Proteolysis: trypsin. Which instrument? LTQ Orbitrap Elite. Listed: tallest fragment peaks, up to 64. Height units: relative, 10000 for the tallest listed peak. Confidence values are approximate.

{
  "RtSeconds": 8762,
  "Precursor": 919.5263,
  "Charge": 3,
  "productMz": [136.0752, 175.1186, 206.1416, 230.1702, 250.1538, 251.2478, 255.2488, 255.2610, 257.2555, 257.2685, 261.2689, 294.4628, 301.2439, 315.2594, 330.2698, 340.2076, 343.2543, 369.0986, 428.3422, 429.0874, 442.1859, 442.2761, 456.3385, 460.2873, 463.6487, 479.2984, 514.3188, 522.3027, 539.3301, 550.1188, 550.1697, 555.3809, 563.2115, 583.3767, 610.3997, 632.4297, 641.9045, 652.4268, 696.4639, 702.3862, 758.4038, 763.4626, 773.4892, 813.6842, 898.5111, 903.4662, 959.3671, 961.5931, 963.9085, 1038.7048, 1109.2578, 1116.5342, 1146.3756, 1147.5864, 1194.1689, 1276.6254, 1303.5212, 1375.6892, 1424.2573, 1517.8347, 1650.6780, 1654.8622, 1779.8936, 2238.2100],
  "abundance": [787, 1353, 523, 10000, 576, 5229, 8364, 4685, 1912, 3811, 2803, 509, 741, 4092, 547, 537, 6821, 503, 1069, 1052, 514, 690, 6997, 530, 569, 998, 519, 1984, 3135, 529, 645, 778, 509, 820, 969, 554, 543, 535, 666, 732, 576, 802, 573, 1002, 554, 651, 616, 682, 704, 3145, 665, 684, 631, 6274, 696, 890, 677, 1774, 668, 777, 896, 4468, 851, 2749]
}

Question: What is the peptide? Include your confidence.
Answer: [+229.1629]-LIPQK[+229.1629]PM[+15.9949]VVEPFSNYPPLGR
Match confidence: confident

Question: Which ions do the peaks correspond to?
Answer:
* 175.1186 = y1
* 442.2761 = y4
* 539.3301 = y5
* 702.3862 = y6
* 903.4662 = y8
* 1147.5864 = y10
* 1276.6254 = y11
* 1375.6892 = y12
* 343.2543 = b1
* 456.3385 = b2
* 1038.7048 = b5
* 641.9045 = b7++
* 522.3027 = y5-NH3
* 1654.8622 = y15-CH4SO
* 315.2594 = a1
* 428.3422 = a2
* 583.3767 = internal-PQK[+229.1629]
* 696.4639 = internal-IPQK[+229.1629]
* 136.0752 = Imm-Y
* 230.1702 = tag ion

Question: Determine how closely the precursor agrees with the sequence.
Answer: The theoretical value, m/z 919.5240, yields a relative error of +2.5 ppm.

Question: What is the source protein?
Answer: Elongation factor 1-alpha (A0A3Q2DBM8), residues 404 to 423 (not unique: other genes encoding it, 1).

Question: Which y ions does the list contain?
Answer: y1, y4, y5, y6, y8, y10, y11 and y12.